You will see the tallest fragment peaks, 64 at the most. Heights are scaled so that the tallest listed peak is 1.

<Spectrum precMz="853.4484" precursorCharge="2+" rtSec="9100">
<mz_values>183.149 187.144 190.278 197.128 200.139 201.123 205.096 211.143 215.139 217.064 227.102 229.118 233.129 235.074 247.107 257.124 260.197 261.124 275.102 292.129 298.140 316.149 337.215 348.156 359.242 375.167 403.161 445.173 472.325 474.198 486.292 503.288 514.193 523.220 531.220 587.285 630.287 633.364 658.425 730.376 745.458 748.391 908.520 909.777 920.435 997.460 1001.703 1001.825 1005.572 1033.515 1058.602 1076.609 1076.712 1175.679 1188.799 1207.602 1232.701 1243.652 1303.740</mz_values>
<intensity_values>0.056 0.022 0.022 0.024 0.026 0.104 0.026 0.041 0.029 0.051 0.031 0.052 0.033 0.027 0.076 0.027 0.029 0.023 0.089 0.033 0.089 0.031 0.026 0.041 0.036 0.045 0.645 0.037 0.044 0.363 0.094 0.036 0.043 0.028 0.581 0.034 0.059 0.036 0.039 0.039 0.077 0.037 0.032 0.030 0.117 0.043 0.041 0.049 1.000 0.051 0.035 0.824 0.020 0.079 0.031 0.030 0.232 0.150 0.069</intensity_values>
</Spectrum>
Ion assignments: y3 +ALR = 359.242; y4 +L = 472.325; y6 +SV = 658.425; y7 +S = 745.458; y8 +Y = 908.520; y9 +P = 1005.572; y9^2+ = 503.288; y10 +A = 1076.609; y11 +V = 1175.679; y12 +G = 1232.701; y13 +A = 1303.740; b2 +[Gln->pyro-Glu]-QY = 275.102; b3 +Q = 403.161; b4 +A = 474.198; b5 +G = 531.220; b6 +V = 630.287; y10-H2O = 1058.602; b5-NH3 = 514.193; a2 = 247.107; a3 = 375.167; int(PY-CO) = 233.129; int(QAG) = 257.124; int(PY) = 261.124; int(YQ) = 292.129; int(PYS) = 348.156
Candidate peptides: {"[Gln->pyro-Glu]-QYQAGVAPYSSVLALR": "99%"}
Chemical formula: C78H120N20O23 | Error: -0.7 ppm | Matched intensity: 75% | Bond coverage: 11 of 15 | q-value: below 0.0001 | Protein: ABC-type export system, outer membrane channel protein (CT0554, Q8KEX8) | Species: Chlorobaculum tepidum | Neutral mass: 1704.882 Da

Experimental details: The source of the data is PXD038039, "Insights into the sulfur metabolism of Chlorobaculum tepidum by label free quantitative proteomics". The sample comes from Chlorobaculum tepidum TLS. Sample conditions: material: whole cell lysate; time: 40 hours post incubation. Proteolytic enzyme: trypsin. Fragment ions were generated by HCD.